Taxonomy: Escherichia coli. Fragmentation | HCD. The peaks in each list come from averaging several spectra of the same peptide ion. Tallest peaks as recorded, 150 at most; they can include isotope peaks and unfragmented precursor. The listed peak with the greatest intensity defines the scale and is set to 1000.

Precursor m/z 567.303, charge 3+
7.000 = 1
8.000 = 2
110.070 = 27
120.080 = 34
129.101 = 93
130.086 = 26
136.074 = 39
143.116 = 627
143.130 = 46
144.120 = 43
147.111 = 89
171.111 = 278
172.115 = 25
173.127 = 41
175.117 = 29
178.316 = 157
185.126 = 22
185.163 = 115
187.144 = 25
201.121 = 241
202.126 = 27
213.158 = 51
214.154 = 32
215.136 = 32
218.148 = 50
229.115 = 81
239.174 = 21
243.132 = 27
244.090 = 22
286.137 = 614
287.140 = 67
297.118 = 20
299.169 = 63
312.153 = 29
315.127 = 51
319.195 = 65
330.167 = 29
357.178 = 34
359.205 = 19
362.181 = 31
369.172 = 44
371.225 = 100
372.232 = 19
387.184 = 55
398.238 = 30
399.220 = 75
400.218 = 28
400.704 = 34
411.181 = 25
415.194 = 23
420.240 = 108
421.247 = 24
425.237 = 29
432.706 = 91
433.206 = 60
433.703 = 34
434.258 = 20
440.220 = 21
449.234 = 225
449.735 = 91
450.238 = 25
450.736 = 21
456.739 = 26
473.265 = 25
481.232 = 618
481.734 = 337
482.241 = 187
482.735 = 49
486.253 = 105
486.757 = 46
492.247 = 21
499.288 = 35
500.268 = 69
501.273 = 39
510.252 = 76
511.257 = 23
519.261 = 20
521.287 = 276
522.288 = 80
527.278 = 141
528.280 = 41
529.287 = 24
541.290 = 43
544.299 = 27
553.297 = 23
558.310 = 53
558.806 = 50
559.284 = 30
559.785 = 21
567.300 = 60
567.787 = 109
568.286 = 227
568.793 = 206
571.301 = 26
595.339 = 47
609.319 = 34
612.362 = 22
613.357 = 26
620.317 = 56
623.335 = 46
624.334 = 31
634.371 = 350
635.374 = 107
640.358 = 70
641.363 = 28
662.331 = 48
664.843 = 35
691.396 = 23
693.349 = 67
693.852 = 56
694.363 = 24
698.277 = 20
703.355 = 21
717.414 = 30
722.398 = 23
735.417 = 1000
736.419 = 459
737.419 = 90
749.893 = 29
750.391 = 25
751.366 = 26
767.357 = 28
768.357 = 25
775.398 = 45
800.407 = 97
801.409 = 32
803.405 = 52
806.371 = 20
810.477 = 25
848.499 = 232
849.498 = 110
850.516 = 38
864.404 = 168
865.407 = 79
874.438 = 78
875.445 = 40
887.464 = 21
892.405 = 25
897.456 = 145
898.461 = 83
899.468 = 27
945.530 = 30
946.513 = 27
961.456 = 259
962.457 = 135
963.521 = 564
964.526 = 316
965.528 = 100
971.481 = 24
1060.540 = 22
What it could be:
1) VLENALVPPM[Oxidation]GESTVK: 0.99
Monoisotopic mass: 1698.8862 Da
Intensity explained: 30%
Order taken from the database: V1-L2, E3-A5, G11-E12, S13-V15
Peaks accounted for:
129.101  y1-H2O
130.086  y1-NH3
147.111  y1
185.163  a2
213.158  b2
400.704  y8-CH4SO 2+
432.706  y8 2+
433.206  y8 2+ isotope
433.703  y8 2+ 2nd isotope
434.258  y4
449.234  y9-CH4SO 2+
449.735  y9-CH4SO 2+ isotope
450.238  y9-CH4SO 2+ 2nd isotope
450.736  y9-CH4SO 2+ 3rd isotope
481.232  y9 2+
481.734  y9 2+ isotope
482.241  y9 2+ 2nd isotope
482.735  y9 2+ 3rd isotope
499.288  a5
510.252  b5-NH3
511.257  b5-NH3 isotope
527.278  b5
528.280  b5 isotope
529.287  b5 2nd isotope
567.300  parent 3+
612.362  a6
620.317  y6
623.335  b6-NH3
624.334  b6-NH3 isotope
640.358  b6
641.363  b6 isotope
703.355  y7-CH4SO
722.398  b7-NH3
767.357  y7
768.357  y7 isotope
800.407  y8-CH4SO
801.409  y8-CH4SO isotope
864.404  y8
865.407  y8 isotope
897.456  y9-CH4SO
898.461  y9-CH4SO isotope
899.468  y9-CH4SO 2nd isotope
961.456  y9
962.457  y9 isotope